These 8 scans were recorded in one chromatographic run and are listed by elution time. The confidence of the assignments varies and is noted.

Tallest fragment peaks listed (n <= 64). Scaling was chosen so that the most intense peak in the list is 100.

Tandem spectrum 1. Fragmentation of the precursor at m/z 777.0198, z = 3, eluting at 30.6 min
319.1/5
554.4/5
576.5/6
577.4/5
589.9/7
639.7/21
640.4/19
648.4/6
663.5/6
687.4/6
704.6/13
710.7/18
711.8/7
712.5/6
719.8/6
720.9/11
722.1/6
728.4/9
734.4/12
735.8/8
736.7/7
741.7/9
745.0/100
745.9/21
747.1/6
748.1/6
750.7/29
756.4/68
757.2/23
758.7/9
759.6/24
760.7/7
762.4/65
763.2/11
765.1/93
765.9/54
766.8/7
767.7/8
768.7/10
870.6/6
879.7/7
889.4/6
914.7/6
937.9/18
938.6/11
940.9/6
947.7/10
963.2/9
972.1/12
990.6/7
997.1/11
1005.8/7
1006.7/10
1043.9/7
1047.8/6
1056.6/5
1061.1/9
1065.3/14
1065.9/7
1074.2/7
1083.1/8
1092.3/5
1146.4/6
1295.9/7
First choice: no reliable match

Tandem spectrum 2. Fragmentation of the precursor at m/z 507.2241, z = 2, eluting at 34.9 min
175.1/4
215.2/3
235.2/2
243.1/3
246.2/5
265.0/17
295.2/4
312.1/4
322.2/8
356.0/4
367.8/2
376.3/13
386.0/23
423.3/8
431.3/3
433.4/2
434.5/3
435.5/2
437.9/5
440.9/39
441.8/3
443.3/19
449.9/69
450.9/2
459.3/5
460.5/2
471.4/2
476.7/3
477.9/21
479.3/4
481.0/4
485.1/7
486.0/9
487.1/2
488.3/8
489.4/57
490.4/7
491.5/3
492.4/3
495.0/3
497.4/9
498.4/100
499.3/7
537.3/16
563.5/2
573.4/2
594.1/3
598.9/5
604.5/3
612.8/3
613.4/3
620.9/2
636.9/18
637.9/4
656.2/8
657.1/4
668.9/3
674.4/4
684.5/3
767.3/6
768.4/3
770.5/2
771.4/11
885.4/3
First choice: not identified

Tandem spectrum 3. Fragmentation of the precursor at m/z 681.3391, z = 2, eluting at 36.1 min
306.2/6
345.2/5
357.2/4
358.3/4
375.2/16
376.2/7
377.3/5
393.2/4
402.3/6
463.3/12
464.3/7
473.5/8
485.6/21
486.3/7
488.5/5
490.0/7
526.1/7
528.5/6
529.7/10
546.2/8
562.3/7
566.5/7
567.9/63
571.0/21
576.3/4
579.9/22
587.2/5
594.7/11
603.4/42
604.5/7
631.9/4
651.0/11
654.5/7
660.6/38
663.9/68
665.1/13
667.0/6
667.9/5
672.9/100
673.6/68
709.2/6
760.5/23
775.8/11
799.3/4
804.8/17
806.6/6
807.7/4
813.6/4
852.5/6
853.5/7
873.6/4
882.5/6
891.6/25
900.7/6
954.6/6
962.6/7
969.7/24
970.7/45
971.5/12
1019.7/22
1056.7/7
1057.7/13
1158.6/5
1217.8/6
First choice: GFTSPYFVTNTK [medium, 65%]
Peak annotations: 306.2 [b3] | 345.2 [y3-NH3] | 375.2 [b4-H2O] | 393.2 [b4] | 463.3 [y4] | 485.6 [y8²⁺] | 490.0 [b5] | 562.3 [y5] | 969.7 [y8] | 1056.7 [y9]

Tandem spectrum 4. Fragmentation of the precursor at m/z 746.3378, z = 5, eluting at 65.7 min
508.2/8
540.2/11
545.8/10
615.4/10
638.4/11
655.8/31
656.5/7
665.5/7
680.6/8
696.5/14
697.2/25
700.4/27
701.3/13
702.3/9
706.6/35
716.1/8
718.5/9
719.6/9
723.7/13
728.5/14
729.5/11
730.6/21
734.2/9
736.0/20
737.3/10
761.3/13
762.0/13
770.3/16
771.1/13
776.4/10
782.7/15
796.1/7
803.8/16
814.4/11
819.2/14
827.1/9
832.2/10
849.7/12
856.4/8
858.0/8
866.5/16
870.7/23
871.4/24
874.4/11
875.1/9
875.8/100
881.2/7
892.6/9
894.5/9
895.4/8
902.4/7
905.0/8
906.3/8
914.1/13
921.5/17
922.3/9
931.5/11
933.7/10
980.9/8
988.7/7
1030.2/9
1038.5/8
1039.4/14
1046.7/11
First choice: none found

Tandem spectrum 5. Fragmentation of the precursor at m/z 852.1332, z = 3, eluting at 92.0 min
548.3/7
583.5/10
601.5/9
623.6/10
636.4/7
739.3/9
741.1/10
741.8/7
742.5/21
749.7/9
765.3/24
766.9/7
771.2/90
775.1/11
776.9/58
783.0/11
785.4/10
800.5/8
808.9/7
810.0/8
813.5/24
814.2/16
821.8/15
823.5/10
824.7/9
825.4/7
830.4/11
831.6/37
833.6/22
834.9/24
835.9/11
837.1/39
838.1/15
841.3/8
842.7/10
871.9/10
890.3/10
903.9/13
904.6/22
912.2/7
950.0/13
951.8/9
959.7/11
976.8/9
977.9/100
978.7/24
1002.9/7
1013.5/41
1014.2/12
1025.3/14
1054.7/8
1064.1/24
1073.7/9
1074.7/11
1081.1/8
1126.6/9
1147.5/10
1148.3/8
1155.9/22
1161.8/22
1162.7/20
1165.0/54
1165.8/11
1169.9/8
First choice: unknown

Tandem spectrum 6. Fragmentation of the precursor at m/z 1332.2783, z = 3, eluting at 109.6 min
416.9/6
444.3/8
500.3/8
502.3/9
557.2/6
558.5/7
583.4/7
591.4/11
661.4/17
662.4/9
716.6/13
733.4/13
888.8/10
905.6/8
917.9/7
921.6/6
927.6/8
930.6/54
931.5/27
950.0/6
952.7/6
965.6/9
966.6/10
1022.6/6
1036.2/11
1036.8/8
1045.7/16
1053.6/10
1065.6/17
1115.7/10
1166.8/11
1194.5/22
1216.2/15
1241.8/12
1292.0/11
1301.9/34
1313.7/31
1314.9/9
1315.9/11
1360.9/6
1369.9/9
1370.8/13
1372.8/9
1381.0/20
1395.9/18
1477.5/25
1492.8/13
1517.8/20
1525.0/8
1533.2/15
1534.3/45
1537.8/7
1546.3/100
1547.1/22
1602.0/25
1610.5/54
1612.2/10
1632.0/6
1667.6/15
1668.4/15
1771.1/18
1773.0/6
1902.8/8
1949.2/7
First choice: unknown

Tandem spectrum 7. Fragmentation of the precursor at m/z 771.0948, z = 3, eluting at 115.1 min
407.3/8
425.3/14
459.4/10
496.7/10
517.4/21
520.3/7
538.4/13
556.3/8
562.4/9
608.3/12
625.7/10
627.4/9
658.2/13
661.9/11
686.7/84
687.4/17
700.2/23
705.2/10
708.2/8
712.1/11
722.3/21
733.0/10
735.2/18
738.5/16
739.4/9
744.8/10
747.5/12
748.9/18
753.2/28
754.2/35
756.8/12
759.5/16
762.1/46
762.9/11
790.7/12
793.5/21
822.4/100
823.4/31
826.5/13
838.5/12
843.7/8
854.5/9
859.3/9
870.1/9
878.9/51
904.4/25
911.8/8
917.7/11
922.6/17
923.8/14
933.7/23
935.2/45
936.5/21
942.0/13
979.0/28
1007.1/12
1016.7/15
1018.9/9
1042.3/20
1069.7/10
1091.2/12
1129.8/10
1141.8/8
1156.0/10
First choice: ELLSLLSIAGELGVDFHASLAR [fairly high, 90%]
Error: +1.8 ppm
Peak annotations: 425.3 [b4-H2O] | 517.4 [y5] | 556.3 [b5] | 686.7 [y13²⁺] | 738.5 [b7-H2O] | 739.4 [b7-H2O iso1] | 822.4 [y16²⁺] | 878.9 [y17²⁺] | 922.6 [b9-H2O] | 933.7 [b18²⁺] | 935.2 [y18²⁺]

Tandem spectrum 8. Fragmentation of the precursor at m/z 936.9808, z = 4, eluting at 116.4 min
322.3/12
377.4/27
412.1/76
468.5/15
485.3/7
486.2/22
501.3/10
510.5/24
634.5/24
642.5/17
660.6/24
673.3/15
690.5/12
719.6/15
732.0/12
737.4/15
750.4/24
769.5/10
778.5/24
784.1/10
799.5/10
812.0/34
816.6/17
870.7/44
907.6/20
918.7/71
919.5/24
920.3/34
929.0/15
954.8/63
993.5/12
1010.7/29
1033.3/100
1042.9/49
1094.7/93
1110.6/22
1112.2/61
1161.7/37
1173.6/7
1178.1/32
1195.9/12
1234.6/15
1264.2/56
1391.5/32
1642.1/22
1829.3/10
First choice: no peptide assigned

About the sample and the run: Sample species: Trypanosoma brucei brucei TREU927. Reduction (TCEP), alkylation (iodoacetamide), Lys-C and trypsin digestion, Sep-Pak tC18 cleanup; LC-MS/MS on LTQ Orbitrap Elite, 120,000 resolution MS1, ion trap fragmentation. Experimental condition: strain: TREU927; material: affinity-purified mitoribosomal small subunit assembly intermediate. For digestion, trypsin was used. The spectra were recorded on LTQ Orbitrap Elite. Low-resolution MS/MS; allow 0.5 m/z on fragment masses.